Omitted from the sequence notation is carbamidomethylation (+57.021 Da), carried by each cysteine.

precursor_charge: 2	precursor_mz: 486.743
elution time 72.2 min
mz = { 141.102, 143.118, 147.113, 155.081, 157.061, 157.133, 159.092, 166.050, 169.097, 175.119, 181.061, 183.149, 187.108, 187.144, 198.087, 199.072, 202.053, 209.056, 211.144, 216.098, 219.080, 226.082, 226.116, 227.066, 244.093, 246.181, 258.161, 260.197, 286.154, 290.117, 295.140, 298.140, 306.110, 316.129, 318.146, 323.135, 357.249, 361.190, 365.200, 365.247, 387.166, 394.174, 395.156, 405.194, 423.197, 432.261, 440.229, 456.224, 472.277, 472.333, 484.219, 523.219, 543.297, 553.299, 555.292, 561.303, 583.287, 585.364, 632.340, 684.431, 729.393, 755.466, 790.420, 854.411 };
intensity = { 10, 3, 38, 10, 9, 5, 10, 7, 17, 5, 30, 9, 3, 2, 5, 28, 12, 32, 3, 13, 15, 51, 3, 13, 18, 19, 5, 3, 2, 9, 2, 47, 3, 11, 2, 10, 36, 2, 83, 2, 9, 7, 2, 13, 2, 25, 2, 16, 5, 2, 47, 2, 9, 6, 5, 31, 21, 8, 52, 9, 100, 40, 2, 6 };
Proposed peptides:
  ENPAEWVK (0.99)
PTMs: none
Calculated monoisotopic mass: 971.4712 Da
Explained intensity: 65%
Bond coverage: 6 of 7
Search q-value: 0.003
Precursor neutral mass: 971.471 Da
Peak identities:
internal PA-CO: 141.10
y1+: 147.11
W immonium: 159.09
internal PA: 169.10
a2+: 216.10
b2-H2O+: 226.08
b2-NH3+: 227.07
b2+: 244.09
y2+: 246.18
internal WV-CO: 258.16
internal WV: 286.15
internal PAE: 298.14
internal EW: 316.13
b3-H2O+: 323.14
y6++: 365.20
internal AEW: 387.17
b4-H2O+: 394.17
b4-NH3+: 395.16
y3+: 432.26
internal PAEW: 484.22
b5-H2O+: 523.22
y4-H2O+: 543.30
y4+: 561.30
internal PAEWV: 583.29
y5+: 632.34
y6+: 729.39

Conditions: Sample conditions: organism: Bdellovibrio bacteriovorus; material: cells; extract: whole cell extract; method: Q Exactive, HCD, 120 min gradient. The protein sample was treated with trypsin for digestion. Peptides were fragmented with HCD.